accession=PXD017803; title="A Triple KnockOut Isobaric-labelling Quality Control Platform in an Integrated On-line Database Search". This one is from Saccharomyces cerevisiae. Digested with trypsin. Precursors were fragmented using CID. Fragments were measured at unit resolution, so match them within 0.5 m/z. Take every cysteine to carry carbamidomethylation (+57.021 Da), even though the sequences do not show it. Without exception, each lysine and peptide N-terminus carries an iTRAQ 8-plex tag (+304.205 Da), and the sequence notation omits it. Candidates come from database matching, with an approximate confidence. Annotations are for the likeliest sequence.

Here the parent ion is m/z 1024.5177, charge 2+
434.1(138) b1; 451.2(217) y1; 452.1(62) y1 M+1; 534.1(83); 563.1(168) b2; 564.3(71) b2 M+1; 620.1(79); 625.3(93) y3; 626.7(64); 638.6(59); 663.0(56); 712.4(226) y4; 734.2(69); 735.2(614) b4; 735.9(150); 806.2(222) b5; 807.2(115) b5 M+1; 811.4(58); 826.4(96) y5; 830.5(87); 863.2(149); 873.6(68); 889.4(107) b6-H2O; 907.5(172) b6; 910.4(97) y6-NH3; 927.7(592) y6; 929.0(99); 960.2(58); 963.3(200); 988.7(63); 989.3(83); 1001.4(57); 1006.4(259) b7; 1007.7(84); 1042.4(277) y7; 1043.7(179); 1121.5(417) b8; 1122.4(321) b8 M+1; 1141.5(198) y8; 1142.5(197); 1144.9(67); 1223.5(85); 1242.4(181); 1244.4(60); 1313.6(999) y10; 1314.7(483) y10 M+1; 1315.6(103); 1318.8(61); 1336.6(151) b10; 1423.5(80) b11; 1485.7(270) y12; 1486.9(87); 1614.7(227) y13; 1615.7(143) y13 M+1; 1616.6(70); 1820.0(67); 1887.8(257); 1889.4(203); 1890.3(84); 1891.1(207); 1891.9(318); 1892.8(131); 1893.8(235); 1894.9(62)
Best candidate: EEGDATVDTNSSSK (prob. 0.99)
PTMs: only the fixed ones
Formula: C69[13C]14H138N22[15N]2O35
Monoisotopic mass: 2047.0167 Da
Precursor error: +2.0 ppm
Backbone bonds with an ion: 11 of 13
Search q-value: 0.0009
From protein: tRNA(Thr) (cytosine(32)-N(3))-methyltransferase (ABP140, Q08641)
Stretches of unproven order: G3-D4